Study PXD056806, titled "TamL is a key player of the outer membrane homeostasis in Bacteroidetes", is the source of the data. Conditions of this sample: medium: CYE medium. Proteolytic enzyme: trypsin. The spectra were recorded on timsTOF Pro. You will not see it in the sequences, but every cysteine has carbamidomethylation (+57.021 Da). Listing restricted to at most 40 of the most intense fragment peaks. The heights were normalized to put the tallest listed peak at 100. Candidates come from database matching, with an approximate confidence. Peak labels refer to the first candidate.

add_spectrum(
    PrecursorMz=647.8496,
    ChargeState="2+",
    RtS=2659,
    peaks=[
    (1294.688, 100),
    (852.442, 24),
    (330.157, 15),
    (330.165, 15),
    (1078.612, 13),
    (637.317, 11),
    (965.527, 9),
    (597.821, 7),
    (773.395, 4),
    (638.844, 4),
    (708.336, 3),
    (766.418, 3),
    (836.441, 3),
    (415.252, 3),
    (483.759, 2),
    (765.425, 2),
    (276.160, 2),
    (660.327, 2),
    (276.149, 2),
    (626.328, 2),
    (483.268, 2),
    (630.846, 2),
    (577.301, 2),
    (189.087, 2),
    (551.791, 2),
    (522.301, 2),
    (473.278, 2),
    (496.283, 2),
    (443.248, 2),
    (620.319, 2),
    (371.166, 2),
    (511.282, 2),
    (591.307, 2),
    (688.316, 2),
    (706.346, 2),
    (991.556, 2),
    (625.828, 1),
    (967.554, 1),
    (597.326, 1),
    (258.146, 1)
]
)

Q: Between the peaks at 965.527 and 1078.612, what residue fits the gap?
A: The gap equals 113.085 and corresponds to leucine or isoleucine (L/I), which has a residue mass of 113.084.

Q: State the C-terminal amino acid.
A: Lysine [K].

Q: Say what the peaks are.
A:
- 1294.688: prec
- 852.442: y7
- 330.165: b3
- 1078.612: y9
- 637.317: y5
- 965.527: y8
- 773.395: b7
- 638.844: prec-H2O²⁺
- 415.252: a4
- 483.268: y8²⁺
- 189.087: a2
- 443.248: b4
- 597.326: y10²⁺
- 258.146: y2-H2O

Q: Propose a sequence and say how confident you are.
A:
#1 TDLISKDFVEK (99%)

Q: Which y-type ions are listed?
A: y5, y7, y8, y9 and y10.